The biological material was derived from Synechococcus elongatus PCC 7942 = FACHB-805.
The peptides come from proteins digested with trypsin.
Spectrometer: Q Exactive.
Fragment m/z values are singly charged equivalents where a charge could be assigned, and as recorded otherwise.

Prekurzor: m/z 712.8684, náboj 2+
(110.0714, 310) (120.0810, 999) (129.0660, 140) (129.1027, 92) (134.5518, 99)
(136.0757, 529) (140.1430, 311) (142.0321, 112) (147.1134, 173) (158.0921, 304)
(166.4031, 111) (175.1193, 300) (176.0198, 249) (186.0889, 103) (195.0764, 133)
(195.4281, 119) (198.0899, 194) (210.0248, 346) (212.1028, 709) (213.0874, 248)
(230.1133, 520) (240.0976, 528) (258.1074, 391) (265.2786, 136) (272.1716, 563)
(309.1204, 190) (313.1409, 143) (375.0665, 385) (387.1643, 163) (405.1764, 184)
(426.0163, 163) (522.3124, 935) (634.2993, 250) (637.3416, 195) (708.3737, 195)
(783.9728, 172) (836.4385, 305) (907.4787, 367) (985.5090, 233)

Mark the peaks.
175.1193 (y1+) | 272.1716 (y2+) | 522.3124 (y4+) | 637.3416 (y5+) | 708.3737 (y6+) | 836.4385 (y7+) | 907.4787 (y8+) | 258.1074 (b2+) | 405.1764 (b3+) | 158.0921 (y1-NH3+) | 240.0976 (b2-H2O+) | 387.1643 (b3-H2O+) | 230.1133 (a2+) | 110.0714 (H immonium) | 120.0810 (F immonium)

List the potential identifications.
QEFLAQADHLPR 0.99

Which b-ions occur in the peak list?
b2 and b3.

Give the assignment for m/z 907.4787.
The annotation at m/z 907.4787 is y8+, which stands for the last 8 residues (AQADHLPR), charge 1+.